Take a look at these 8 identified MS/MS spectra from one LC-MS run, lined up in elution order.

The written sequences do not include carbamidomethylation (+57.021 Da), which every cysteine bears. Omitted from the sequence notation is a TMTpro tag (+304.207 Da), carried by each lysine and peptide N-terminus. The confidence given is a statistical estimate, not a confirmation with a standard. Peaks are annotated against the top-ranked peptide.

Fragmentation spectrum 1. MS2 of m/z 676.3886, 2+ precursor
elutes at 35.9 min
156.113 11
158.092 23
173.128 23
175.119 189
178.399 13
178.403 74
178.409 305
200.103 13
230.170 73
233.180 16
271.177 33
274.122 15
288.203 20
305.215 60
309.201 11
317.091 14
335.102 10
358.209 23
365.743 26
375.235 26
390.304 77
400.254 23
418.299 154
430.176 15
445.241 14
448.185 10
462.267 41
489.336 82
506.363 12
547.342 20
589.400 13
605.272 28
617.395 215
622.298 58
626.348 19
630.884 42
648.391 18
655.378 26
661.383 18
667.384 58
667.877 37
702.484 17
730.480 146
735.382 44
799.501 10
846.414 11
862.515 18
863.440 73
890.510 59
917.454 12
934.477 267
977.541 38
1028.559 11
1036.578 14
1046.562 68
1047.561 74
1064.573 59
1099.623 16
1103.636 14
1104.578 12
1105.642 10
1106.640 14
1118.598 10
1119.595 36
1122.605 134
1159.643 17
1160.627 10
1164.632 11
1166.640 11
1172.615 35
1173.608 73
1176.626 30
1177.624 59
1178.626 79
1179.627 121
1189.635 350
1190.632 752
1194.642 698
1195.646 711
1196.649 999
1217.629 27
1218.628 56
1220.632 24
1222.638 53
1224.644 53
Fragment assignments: 175.119 (y1 +R) | 288.203 (y2 +I) | 375.235 (y3 +S) | 462.267 (y4 +S) | 622.298 (y5 +C) | 735.382 (y6 +I) | 863.440 (y7 +Q) | 934.477 (y8 +A) | 418.299 (b1 +L) | 489.336 (b2 +A) | 617.395 (b3 +Q) | 730.480 (b4 +I) | 890.510 (b5 +C) | 977.541 (b6 +S) | 1064.573 (b7 +S) | 158.092 (y1-NH3) | 271.177 (y2-NH3) | 358.209 (y3-NH3) | 445.241 (y4-NH3) | 605.272 (y5-NH3) | 846.414 (y7-NH3) | 917.454 (y8-NH3) | 1046.562 (b7-H2O) | 1159.643 (b8-H2O) | 1160.627 (b8-NH3) | 390.304 (a1) | 589.400 (a3) | 702.484 (a4) | 862.515 (a5) | 1036.578 (a7) | 667.384 (p-H2O++) | 667.877 (p-NH3++) | 317.091 (internal CSS-H2O) | 335.102 (internal CSS) | 448.185 (internal ICSS) | 305.215 (whole tag) | 1047.561 (b7-H2O isotope)
Candidate: LAQICSSIR
Certainty: near certain
Calculated monoisotopic mass: 1350.7614 Da | Precursor error: +0.9 ppm | Intensity explained: 29% | Neutral mass: 1350.763 Da

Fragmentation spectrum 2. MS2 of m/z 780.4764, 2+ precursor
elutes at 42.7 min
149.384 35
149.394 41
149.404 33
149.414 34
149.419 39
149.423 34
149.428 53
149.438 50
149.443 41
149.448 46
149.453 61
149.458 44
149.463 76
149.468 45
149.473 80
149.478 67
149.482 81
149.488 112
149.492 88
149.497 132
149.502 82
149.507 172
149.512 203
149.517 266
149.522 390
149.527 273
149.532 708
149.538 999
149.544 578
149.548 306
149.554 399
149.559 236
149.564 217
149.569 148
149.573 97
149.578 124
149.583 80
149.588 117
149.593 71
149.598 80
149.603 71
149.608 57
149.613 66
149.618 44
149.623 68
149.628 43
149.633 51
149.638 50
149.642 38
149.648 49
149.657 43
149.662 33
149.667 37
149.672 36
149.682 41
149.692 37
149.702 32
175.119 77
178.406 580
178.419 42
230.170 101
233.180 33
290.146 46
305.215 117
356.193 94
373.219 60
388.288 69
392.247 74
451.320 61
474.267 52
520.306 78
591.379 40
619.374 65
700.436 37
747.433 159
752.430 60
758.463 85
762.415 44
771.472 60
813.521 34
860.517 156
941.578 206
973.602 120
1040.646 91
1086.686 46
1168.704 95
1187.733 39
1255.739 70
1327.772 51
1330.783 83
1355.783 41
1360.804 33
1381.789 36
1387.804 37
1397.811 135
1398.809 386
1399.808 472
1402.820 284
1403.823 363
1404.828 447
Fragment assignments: 175.119 (y1 +R) | 373.219 (y3 +PT) | 474.267 (y4 +T) | 700.436 (y6 +II) | 813.521 (y7 +I) | 941.578 (y9 +GA) | 1040.646 (y10 +V) | 1168.704 (y11 +Q) | 392.247 (b1 +S) | 520.306 (b2 +Q) | 619.374 (b3 +V) | 747.433 (b5 +GA) | 860.517 (b6 +I) | 973.602 (b7 +I) | 1086.686 (b8 +I) | 1187.733 (b9 +T) | 356.193 (y3-NH3) | 591.379 (a3) | 771.472 (p-H2O++) | 305.215 (whole tag)
Candidate: SQVGAIIITPTR
Certainty: very likely
Calculated monoisotopic mass: 1558.9367 Da | Precursor error: +1.0 ppm | Intensity explained: 13% | Neutral mass: 1558.938 Da

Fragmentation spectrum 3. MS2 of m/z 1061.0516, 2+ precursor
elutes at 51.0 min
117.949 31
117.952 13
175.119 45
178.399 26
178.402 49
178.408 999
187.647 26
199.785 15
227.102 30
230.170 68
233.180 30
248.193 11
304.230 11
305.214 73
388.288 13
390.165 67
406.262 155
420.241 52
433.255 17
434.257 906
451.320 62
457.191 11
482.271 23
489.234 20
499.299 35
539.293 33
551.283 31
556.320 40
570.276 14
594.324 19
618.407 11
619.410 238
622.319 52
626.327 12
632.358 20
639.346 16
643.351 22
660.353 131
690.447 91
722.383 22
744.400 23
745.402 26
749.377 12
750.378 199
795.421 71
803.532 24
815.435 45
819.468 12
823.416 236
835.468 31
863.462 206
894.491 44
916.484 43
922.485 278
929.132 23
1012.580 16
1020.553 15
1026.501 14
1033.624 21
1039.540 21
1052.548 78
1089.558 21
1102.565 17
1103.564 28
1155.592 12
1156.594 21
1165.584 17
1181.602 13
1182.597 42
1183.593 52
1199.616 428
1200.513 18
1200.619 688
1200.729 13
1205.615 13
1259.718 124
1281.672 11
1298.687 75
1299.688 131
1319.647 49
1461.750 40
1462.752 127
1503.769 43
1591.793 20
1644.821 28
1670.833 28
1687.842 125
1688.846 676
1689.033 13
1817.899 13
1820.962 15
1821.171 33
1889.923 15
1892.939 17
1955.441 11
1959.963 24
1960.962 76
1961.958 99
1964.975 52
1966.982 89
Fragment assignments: 175.119 (y1 +R) | 499.299 (y5) | 556.320 (y6 +G) | 643.351 (y7 +S) | 744.400 (y8 +T) | 815.435 (y9 +A) | 916.484 (y10 +T) | 1102.565 (y11 +W) | 1199.616 (y12 +P) | 1298.687 (y13 +V) | 1461.750 (y14 +Y) | 1687.842 (y16 +PE) | 434.257 (b1 +E) | 660.353 (b3 +PE) | 823.416 (b4 +Y) | 922.485 (b5 +V) | 1205.615 (b7 +PW) | 482.271 (y5-NH3) | 539.293 (y6-NH3) | 626.327 (y7-NH3) | 1181.602 (y12-H2O) | 1182.597 (y12-NH3) | 406.262 (a1) | 632.358 (a3) | 795.421 (a4) | 894.491 (a5) | 390.165 (internal PEY) | 489.234 (internal PEYV) | 305.214 (whole tag) | 1183.593 (y12-NH3 isotope)
Candidate: EPEYVPWTATSGPGGIR
Certainty: near certain
Calculated monoisotopic mass: 2120.0863 Da | Precursor error: +1.1 ppm | Intensity explained: 38% | Neutral mass: 2120.089 Da

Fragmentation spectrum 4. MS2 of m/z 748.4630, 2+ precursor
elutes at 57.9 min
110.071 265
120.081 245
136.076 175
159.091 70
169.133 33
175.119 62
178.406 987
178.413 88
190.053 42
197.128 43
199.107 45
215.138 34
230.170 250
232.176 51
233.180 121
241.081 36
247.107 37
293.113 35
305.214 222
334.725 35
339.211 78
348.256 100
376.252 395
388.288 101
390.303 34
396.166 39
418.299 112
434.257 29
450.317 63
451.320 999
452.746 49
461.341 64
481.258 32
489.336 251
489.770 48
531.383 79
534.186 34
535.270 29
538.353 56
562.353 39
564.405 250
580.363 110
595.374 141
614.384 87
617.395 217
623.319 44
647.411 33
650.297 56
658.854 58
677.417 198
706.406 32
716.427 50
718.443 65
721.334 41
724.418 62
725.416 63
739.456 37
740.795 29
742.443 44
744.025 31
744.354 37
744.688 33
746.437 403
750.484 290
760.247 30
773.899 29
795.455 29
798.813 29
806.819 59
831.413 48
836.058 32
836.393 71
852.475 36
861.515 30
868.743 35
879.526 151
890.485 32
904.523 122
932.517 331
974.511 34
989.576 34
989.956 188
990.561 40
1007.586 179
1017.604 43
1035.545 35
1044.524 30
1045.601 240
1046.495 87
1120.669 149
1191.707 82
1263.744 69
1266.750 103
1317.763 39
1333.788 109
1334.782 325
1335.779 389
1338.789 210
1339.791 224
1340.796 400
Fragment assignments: 451.320 (y1 +K) | 564.405 (y2 +L) | 750.484 (y3 +W) | 879.526 (y4 +E) | 1007.586 (y5 +Q) | 1120.669 (y6 +I) | 376.252 (b1 +A) | 489.336 (b2 +I) | 617.395 (b3 +Q) | 746.437 (b4 +E) | 932.517 (b5 +W) | 1045.601 (b6 +L) | 861.515 (y4-H2O) | 989.576 (y5-H2O) | 990.561 (y5-NH3) | 348.256 (a1) | 461.341 (a2) | 718.443 (a4) | 904.523 (a5) | 1017.604 (a6) | 739.456 (p-H2O++) | 159.091 (Imm-W) | 305.214 (whole tag)
Candidate: AIQEWLK
Certainty: near certain
Calculated monoisotopic mass: 1494.9055 Da | Precursor error: +3.9 ppm | Intensity explained: 39% | Neutral mass: 1494.911 Da

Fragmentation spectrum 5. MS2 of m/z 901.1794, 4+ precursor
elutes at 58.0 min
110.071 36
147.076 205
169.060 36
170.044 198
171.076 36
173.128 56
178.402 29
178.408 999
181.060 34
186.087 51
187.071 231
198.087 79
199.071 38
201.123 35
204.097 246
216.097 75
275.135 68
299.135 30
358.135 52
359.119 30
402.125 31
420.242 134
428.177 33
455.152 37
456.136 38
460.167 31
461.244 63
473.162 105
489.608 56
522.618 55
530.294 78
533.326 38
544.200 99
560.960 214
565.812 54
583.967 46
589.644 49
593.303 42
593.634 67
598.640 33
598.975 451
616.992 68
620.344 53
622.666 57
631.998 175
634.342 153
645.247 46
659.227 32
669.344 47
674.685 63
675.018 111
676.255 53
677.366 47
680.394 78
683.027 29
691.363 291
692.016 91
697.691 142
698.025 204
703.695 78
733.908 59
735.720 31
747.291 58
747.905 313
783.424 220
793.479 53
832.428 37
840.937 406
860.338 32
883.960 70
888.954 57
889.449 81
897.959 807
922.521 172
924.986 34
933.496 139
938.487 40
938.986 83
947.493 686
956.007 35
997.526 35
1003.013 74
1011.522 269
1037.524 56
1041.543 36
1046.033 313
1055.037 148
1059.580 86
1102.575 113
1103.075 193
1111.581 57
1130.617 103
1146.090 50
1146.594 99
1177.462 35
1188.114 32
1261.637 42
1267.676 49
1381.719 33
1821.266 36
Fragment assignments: 147.076 (y1 +Q) | 204.097 (y2 +G) | 275.135 (y3 +A) | 676.255 (y7) | 747.291 (y8 +A) | 420.242 (b1 +D) | 533.326 (b2 +L) | 680.394 (b3 +F) | 793.479 (b4 +L) | 922.521 (b5 +E) | 1059.580 (b6 +H) | 530.294 (b6++) | 1130.617 (b7 +A) | 565.812 (b7++) | 1267.676 (b8 +H) | 634.342 (b8++) | 1381.719 (b9 +N) | 691.363 (b9++) | 461.244 (b9+++) | 747.905 (b10++ +L) | 783.424 (b11++ +A) | 522.618 (b11+++) | 840.937 (b12++ +D) | 560.960 (b12+++) | 897.959 (b13++ +N) | 598.975 (b13+++) | 947.493 (b14++ +V) | 631.998 (b14+++) | 1011.522 (b15++ +Q) | 674.685 (b15+++) | 1055.037 (b16++ +S) | 703.695 (b16+++) | 1111.581 (b17++ +I) | 186.087 (y2-H2O) | 187.071 (y2-NH3) | 544.200 (y6-NH3) | 659.227 (y7-NH3) | 832.428 (b12-NH3++) | 888.954 (b13-H2O++) | 889.449 (b13-NH3++) | 938.487 (b14-H2O++) | 938.986 (b14-NH3++) | 1003.013 (b15-NH3++) | 1046.033 (b16-H2O++) | 1102.575 (b17-H2O++) | 1103.075 (b17-NH3++) | 1146.090 (b18-H2O++) | 1261.637 (b20-NH3++) | 173.128 (internal SI-CO) | 198.087 (internal QS-H2O) | 201.123 (internal SI) | 216.097 (internal QS) | 358.135 (internal GDNA) | 359.119 (internal ADGD) | 402.125 (internal DGDN) | 110.071 (Imm-H) | 675.018 (b15+++ isotope) | 1146.594 (b18-H2O++ isotope)
Candidate: DLFLEHAHNLADNVQSISTENTTADGDNAGQ
Certainty: near certain
Calculated monoisotopic mass: 3600.6889 Da | Precursor error: -0.1 ppm | Intensity explained: 71% | Neutral mass: 3600.688 Da

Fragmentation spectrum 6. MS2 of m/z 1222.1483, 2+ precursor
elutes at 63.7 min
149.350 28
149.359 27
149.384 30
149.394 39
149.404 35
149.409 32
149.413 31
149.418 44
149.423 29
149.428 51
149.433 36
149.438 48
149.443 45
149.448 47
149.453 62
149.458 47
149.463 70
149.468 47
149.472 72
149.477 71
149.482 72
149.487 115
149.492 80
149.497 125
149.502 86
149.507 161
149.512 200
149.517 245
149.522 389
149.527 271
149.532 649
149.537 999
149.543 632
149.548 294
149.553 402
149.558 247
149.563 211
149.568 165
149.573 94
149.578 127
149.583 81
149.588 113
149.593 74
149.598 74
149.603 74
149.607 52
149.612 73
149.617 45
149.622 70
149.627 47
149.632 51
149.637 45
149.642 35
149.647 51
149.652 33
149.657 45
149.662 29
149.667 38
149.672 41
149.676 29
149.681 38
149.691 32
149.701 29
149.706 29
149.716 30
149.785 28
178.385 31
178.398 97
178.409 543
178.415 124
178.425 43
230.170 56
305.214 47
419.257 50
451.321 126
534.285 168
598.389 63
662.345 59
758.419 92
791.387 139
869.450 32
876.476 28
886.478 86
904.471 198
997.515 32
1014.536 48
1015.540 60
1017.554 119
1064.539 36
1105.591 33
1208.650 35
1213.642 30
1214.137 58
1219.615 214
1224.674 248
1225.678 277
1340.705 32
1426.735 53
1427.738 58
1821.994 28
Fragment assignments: 451.321 (y1 +K) | 598.389 (y2 +F) | 758.419 (y3 +C) | 886.478 (y4 +Q) | 1014.536 (y5 +Q) | 1224.674 (y7 +PL) | 1426.735 (y9 +SD) | 419.257 (b1 +N) | 534.285 (b2 +D) | 662.345 (b3 +Q) | 791.387 (b4 +E) | 904.471 (b5 +L) | 1017.554 (b6 +I) | 1219.615 (b8 +SD) | 869.450 (y4-NH3) | 997.515 (y5-NH3) | 876.476 (a5) | 1213.642 (p-NH3++) | 305.214 (whole tag) | 1015.540 (y5 isotope) | 1214.137 (p-NH3++ isotope) | 1225.678 (y7 isotope) | 1427.738 (y9 isotope)
Candidate: NDQELISDPLQQCFK
Certainty: near certain
Calculated monoisotopic mass: 2442.2710 Da | Precursor error: +4.5 ppm | Intensity explained: 21% | Neutral mass: 2442.282 Da

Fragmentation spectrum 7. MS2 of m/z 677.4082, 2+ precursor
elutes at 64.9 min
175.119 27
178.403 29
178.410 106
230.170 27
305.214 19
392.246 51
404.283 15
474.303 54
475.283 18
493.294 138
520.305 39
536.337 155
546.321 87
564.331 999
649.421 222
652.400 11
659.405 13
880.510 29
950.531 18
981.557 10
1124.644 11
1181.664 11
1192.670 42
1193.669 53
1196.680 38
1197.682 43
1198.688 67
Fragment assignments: 175.119 (y1 +R) | 474.303 (y4 +TVV) | 950.531 (y8) | 404.283 (b1 +V) | 652.400 (b3 +TF) | 880.510 (b5 +LD) | 981.557 (b6 +T) | 305.214 (whole tag)
Candidate: VTFLDTVVR
Certainty: very likely
Calculated monoisotopic mass: 1352.7988 Da | Precursor error: +2.2 ppm | Intensity explained: 8% | Neutral mass: 1352.802 Da

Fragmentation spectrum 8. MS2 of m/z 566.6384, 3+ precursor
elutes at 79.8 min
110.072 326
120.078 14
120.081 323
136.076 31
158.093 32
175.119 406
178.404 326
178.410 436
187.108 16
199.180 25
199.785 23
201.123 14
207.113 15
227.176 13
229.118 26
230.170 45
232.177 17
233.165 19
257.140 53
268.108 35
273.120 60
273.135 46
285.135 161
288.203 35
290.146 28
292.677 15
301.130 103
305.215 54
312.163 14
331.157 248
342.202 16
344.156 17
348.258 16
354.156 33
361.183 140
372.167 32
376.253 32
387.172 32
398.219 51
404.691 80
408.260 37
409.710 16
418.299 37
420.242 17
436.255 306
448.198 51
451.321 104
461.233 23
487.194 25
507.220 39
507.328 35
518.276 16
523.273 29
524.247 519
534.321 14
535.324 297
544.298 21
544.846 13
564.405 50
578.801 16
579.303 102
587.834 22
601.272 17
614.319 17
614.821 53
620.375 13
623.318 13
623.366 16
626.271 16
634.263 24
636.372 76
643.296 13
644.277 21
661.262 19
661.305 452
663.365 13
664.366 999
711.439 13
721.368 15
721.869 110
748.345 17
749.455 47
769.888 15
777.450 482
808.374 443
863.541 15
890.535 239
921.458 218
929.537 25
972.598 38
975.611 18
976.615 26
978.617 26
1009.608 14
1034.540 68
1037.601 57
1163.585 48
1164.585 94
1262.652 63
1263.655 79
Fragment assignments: 175.119 (y1 +R) | 290.146 (y2 +D) | 361.183 (y3 +A) | 524.247 (y4 +Y) | 661.305 (y5 +H) | 331.157 (y5++) | 808.374 (y6 +F) | 404.691 (y6++) | 921.458 (y7 +L) | 461.233 (y7++) | 1034.540 (y8 +I) | 1163.585 (y9 +E) | 1262.652 (y10 +V) | 436.255 (b1 +M) | 535.324 (b2 +V) | 664.366 (b3 +E) | 777.450 (b4 +I) | 890.535 (b5 +L) | 1037.601 (b6 +F) | 587.834 (b7++ +H) | 158.093 (y1-NH3) | 273.120 (y2-NH3) | 344.156 (y3-NH3) | 507.220 (y4-NH3) | 643.296 (y5-H2O) | 644.277 (y5-NH3) | 623.318 (y10-NH3++) | 408.260 (a1) | 507.328 (a2) | 636.372 (a3) | 749.455 (a4) | 1009.608 (a6) | 199.180 (internal IL-CO) | 201.123 (internal VE-CO) | 227.176 (internal IL) | 229.118 (internal VE) | 257.140 (internal FH-CO) | 273.135 (internal HY-CO) | 285.135 (internal FH) | 301.130 (internal HY) | 342.202 (internal VEI) | 372.167 (internal HYA) | 398.219 (internal LFH) | 448.198 (internal FHY) | 487.194 (internal HYAD) | 110.072 (Imm-H) | 120.081 (Imm-F) | 136.076 (Imm-Y) | 305.215 (whole tag) | 1263.655 (y10 isotope)
Candidate: MVEILFHYADR
Certainty: near certain
Calculated monoisotopic mass: 1696.8932 Da | Precursor error: +0.1 ppm | Intensity explained: 76% | Neutral mass: 1696.893 Da

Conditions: Sampled organism(s): Homo sapiens. The digest was prepared with trypsin. Instrument: Orbitrap Fusion Lumos, HCD.